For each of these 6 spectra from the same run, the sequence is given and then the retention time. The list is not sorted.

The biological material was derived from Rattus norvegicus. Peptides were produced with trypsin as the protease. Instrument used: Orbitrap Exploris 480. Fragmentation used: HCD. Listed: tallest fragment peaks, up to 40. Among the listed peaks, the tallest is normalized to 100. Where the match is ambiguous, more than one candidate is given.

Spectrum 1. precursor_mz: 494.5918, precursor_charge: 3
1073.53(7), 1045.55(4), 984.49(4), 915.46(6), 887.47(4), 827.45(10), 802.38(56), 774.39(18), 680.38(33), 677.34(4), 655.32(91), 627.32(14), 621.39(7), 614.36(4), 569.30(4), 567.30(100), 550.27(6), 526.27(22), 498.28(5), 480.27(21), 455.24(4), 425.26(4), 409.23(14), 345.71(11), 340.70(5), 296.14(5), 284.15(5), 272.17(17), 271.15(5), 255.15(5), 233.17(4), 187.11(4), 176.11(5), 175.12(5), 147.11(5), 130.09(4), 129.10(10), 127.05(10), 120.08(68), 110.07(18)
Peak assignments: {"110.07": "imm H", "120.08": "imm F", "175.12": "y1+", "255.15": "y2-NH3+", "271.15": "b2+", "272.17": "y2+", "284.15": "y5++", "296.14": "SAH internal", "340.70": "y6++", "409.23": "y3+", "455.24": "b4+", "480.27": "y4+", "498.28": "a5+", "526.27": "b5+", "550.27": "y5-NH3+", "567.30": "y5+", "627.32": "a6+", "655.32": "b6+", "680.38": "y6+", "774.39": "a7+", "802.38": "b7+", "827.45": "y7+", "887.47": "a8+", "915.46": "b8+", "984.49": "b9-H2O+", "1045.55": "a10+", "1073.53": "b10+"}
Candidates, best first:
  NRPSAEFLSAHPR (very strong, 99%)
Recorded at 21.9 min

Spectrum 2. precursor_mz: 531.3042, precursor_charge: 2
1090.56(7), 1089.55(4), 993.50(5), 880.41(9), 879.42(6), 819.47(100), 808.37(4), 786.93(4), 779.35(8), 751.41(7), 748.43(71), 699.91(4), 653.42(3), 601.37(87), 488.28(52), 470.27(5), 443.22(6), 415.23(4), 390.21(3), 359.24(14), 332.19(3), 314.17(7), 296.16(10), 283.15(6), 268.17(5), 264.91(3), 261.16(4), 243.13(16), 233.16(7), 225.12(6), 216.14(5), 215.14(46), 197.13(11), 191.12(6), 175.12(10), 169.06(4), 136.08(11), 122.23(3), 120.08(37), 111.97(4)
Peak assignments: {"120.08": "imm F", "175.12": "y1+", "215.14": "a2+", "225.12": "b2-H2O+", "233.16": "FL-CO internal", "243.13": "b2+", "261.16": "FL internal", "296.16": "b3-H2O+", "314.17": "b3+", "332.19": "LAF internal", "359.24": "y3+", "443.22": "b4-H2O+", "470.27": "y4-H2O+", "488.28": "y4+", "601.37": "y5+", "748.43": "y6+", "819.47": "y7+"}
Candidates, best first:
  ELAFLEALR (very strong, 99%)
Recorded at 89.5 min

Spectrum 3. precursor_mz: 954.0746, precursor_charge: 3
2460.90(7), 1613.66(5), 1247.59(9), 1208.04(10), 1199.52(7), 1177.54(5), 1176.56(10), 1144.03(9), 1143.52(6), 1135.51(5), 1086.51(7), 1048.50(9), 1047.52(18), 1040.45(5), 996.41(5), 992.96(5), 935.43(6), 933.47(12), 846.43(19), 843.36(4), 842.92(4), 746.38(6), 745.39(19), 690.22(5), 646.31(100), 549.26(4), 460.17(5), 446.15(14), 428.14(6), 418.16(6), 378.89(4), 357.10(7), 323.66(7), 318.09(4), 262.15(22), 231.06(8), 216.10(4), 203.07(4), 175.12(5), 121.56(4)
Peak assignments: {"175.12": "y1+", "203.07": "a2+", "216.10": "y4-NH3++", "231.06": "b2+", "262.15": "y2+", "318.09": "b3+", "323.66": "y6++", "357.10": "b4-H2O+", "418.16": "a5+", "428.14": "b5-H2O+", "446.15": "b5+", "549.26": "y5+", "646.31": "y6+", "690.22": "b7+", "745.39": "y7+", "846.43": "y8+", "933.47": "y9+", "935.43": "y17++", "992.96": "y18++", "1047.52": "y10+", "1143.52": "y21++", "1144.03": "y21++ 13C", "1176.56": "y11+", "1199.52": "y22-NH3++", "1208.04": "y22++", "1247.59": "y12+", "1613.66": "b15+"}
Candidates, best first:
  DDSGAEDSVDTHQQQAENSTVPTADSR (very strong, 99%)
Recorded at 31.4 min

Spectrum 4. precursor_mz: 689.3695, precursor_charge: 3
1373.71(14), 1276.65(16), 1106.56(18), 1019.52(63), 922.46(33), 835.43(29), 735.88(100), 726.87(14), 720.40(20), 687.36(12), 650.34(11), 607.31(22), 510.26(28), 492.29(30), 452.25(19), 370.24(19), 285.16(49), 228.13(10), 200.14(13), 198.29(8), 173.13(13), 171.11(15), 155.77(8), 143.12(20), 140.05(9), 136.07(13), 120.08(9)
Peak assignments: {"120.08": "imm F", "143.12": "a2+", "171.11": "b2+", "200.14": "IN-CO internal", "228.13": "IN internal", "285.16": "b3+", "452.25": "PPGLS internal", "492.29": "y4+", "510.26": "y9++", "607.31": "y5+", "687.36": "y13++", "720.40": "y6+", "735.88": "y14++", "835.43": "y7+", "922.46": "y8+", "1019.52": "y9+", "1106.56": "y10+", "1276.65": "y12+", "1373.71": "y13+"}
Candidates, best first:
  GINLPTPPGLSPSDLDAFVR (very strong, 99%)
Recorded at 107.3 min

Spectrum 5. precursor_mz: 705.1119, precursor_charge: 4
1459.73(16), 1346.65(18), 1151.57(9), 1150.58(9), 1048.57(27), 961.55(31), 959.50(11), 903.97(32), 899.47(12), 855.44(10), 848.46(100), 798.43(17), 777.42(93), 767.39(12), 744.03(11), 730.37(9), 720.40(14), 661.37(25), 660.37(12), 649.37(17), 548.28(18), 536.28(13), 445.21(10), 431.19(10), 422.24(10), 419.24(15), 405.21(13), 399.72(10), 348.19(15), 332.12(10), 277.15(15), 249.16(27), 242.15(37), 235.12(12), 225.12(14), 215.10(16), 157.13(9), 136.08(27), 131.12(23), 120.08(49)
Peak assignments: {"120.08": "imm F", "136.08": "imm Y", "225.12": "b2-NH3+", "235.12": "PH internal", "242.15": "b2+", "249.16": "YL-CO internal", "277.15": "YL internal", "348.19": "YLA internal", "399.72": "y6++", "405.21": "b3+", "419.24": "y3+", "548.28": "y4+", "661.37": "y5+", "730.37": "y12++", "767.39": "y19+++", "798.43": "y6+", "855.44": "y14++", "899.47": "y7+", "903.97": "y15++", "1346.65": "y11+", "1459.73": "y12+"}
Candidates, best first:
  LQYLAFM(ox)QPHLLGNEFTHLEFPR (very strong, 99%)
Another precursor seems to contribute: VDFSLAGALNAGFK/2 at m/z 705.37, with b2+ 215.10, y4+ 422.24, y5+ 536.28, y6+ 649.37, y7+ 720.40, y8+ 777.42, y9+ 848.46, y10+ 961.55, y11+ 1048.57
Recorded at 94.6 min

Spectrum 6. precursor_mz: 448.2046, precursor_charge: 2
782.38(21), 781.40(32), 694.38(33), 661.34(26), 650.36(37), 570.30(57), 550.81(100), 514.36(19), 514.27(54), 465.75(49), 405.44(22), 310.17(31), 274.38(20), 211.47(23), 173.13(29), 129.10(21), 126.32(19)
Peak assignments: {"129.10": "y1-H2O+", "310.17": "y2+", "514.27": "y4+", "661.34": "y5+"}
Candidates, best first:
  M(ox)SFGFYK (very strong, 99%)
Recorded at 43.2 min